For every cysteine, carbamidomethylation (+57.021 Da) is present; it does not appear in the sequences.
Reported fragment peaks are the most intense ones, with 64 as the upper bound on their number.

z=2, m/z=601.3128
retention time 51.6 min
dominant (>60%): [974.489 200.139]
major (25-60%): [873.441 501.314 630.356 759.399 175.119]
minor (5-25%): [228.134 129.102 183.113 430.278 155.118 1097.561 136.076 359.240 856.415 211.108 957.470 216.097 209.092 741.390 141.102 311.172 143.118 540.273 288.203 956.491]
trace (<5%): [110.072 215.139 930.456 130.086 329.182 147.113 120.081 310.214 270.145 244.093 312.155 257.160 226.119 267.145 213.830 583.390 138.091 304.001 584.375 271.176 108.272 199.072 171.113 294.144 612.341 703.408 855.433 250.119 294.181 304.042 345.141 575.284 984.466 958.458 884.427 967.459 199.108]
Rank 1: NLTNEEAAAIR (confident, 99%)
PTMs: none; Elemental formula: C49H84N16O19; Calculated monoisotopic mass: 1200.6099 Da; Intensity explained: 72%; Cleavages seen: 9 of 10; From protein: Catalase (katA, A0AAI8ML34); Position in protein: 223-233; Observed mass: 1200.611 Da; Residues whose order the peaks leave open: N1-L2
Peak annotations: 175.119 is y1, 288.203 is y2, 359.240 is y3, 430.278 is y4, 501.314 is y5, 630.356 is y6, 759.399 is y7, 873.441 is y8, 974.489 is y9, 228.134 is b2, 329.182 is b3, 271.176 is y2-NH3, 612.341 is y6-H2O, 741.390 is y7-H2O, 855.433 is y8-H2O, 856.415 is y8-NH3, 957.470 is y9-NH3, 211.108 is b2-NH3, 311.172 is b3-H2O, 312.155 is b3-NH3, 200.139 is a2, 215.139 is internal LT, 216.097 is internal TN, 244.093 is internal NE, 345.141 is internal TNE

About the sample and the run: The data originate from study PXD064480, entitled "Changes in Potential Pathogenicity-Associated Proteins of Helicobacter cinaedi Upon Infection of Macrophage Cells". This one is from Helicobacter cinaedi CCUG 18818 = ATCC BAA-847. Recorded for this sample: strain: ATCC BAA-847. Protease used: trypsin. Instrument | Q Exactive HF.